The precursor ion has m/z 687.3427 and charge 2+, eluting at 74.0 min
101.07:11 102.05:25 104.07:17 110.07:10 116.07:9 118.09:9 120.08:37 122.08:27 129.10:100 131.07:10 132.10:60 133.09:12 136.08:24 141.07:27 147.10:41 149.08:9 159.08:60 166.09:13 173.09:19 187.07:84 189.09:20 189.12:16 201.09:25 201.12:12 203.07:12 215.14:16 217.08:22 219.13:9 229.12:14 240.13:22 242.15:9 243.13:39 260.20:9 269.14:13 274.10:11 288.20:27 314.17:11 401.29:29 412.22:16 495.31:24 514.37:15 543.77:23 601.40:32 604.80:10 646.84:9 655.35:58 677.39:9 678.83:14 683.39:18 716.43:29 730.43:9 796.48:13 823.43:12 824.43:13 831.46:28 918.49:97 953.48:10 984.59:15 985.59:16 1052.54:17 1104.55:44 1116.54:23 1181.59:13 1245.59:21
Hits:
#1 KEYEM[Oxidation]LRIEF	0.90
PTMs: oxidation on M5
Error: +0.8 ppm
Matched intensity: 21%
Bond coverage: 6 of 9
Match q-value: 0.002
Precursor neutral mass: 1372.671 Da
Residues whose order the peaks leave open: L6-E9
Fragment annotation: 102.05: immonium E, 120.08: immonium F, 136.08: immonium Y, 166.09: y1+, 240.13: b2-H2O+, 604.80: b9++, 655.35: precursor-CH4SO++, 677.39: y5+, 678.83: precursor-NH3++, 824.43: y6+, 953.48: y7+, 1052.54: y8-CH4SO+, 1116.54: y8+, 1181.59: y9-CH4SO+, 1245.59: y9+

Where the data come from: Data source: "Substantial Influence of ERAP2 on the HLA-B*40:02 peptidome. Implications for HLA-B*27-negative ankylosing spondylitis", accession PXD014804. Sample organism: Homo sapiens. Sample conditions: strain: HMy2.C1R transfected with HLA-B*40:02; material: B lymphoblastoid cells; extract: HLA class I-bound peptides (W6/32 immunoaffinity, acid elution). The samples were not digested with a protease. The measurements used Q Exactive as the mass spectrometer and HCD for fragmentation.